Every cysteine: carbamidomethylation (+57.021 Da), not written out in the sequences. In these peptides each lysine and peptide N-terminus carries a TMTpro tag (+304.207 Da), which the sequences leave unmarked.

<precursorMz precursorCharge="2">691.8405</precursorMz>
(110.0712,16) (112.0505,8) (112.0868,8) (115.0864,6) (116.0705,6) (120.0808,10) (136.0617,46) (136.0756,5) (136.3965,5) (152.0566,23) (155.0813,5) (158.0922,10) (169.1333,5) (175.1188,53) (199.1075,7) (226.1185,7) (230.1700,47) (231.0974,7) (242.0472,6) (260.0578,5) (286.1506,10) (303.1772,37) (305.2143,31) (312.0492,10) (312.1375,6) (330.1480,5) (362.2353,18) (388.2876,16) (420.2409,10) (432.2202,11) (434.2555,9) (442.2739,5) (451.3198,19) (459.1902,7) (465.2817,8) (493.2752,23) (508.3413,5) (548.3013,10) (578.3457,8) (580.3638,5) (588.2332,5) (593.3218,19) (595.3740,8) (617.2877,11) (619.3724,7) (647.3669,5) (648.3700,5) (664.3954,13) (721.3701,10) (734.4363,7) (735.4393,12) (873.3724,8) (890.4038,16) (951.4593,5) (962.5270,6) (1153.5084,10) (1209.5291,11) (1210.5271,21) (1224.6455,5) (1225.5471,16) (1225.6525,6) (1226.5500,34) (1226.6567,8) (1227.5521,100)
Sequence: GMPMTEEQR
Probability: 0.99
Monoisotopic mass: 1381.6655 Da
Precursor error: +0.7 ppm
Explained intensity: 31%
Bonds covered: 6 of 8
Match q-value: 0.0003
Organism: Homo sapiens
Observed mass: 1381.666 Da
Stretches of unproven order: P3-M4, T5-E6
Assignments:
  175.1188 y(1)
  303.1772 y(2)
  305.2143 intact tag
  493.2752 b(2)
  362.2353 b(1)
  890.4038 y(7)
  432.2202 y(3)
  286.1506 y(2)-NH3
  721.3701 b(4)
  158.0922 y(1)-NH3
  112.0868 immonium R-NH3
  873.3724 y(7)-NH3
  465.2817 a(2)
  459.1902 internal PMTE
  312.1375 internal PMT-H2O
  951.4593 b(6)
  330.1480 internal PMT
  588.2332 internal PMTEE

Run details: organism=Homo sapiens. Proteins were cut into peptides with trypsin. Measured on Orbitrap Exploris 480 (HCD).